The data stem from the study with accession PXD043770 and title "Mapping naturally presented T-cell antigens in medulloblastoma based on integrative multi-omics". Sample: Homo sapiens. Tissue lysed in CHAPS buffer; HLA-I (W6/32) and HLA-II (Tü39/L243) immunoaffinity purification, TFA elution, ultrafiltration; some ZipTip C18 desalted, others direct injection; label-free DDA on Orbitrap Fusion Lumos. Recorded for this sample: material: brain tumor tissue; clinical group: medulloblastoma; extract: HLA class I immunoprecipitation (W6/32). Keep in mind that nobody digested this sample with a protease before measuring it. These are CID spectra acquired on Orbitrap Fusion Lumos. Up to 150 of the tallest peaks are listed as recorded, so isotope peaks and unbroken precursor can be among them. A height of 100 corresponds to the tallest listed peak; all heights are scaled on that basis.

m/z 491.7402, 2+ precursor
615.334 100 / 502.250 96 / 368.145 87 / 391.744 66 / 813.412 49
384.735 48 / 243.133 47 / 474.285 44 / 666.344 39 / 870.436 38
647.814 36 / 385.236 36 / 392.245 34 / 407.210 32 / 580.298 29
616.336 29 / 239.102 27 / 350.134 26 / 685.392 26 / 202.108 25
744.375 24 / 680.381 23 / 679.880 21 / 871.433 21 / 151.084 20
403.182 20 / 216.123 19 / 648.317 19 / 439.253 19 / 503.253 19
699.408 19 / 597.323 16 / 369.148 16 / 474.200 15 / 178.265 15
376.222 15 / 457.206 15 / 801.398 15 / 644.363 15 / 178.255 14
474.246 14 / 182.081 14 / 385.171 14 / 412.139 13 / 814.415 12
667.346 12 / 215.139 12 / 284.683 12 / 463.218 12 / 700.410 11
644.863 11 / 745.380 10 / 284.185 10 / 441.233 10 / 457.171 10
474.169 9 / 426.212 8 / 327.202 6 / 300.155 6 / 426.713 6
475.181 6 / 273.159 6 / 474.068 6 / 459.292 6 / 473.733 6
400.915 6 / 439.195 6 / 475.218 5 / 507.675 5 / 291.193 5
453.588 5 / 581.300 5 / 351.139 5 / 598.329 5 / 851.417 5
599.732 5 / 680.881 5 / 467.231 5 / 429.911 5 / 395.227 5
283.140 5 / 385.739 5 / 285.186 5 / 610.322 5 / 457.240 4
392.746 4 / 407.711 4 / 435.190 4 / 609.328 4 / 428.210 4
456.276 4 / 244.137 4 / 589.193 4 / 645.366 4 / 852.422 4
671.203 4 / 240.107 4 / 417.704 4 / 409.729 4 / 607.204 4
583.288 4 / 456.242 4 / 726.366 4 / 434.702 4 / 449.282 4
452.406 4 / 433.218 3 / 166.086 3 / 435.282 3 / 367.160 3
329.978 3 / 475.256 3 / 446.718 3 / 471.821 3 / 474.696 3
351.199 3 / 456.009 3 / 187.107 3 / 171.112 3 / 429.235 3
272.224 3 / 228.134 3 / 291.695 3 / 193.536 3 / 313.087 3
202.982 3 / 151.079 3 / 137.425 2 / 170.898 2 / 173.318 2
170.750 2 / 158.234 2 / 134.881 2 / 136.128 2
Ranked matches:
1. SVSEVIEGY - 99%
Precursor error: +0.4 ppm; Bonds covered: 6 of 8; Source protein: T-complex protein 1 subunit theta (CCT8, P50990); Order not shown by the fragments: S1-V2, S3-E4
Annotated peaks: 615.334 is b6+, 502.250 is b5+, 368.145 is y3+, 580.298 is y5+, 616.336 is b6+ iso1, 239.102 is y2+, 350.134 is y3-H2O+, 744.375 is b7+, 403.182 is b4+, 503.253 is b5+ iso1, 597.323 is b6-H2O+, 369.148 is y3+ iso1, 801.398 is b8+, 182.081 is y1+, 385.171 is b4-H2O+, 463.218 is y4-H2O+, 745.380 is b7+ iso1, 300.155 is int. IEG, 581.300 is y5+ iso1, 351.139 is y3-H2O+ iso1, 598.329 is b6-H2O+ iso1, 240.107 is y2+ iso1, 726.366 is b7-H2O+, 187.107 is b2+, 429.235 is int. SEVI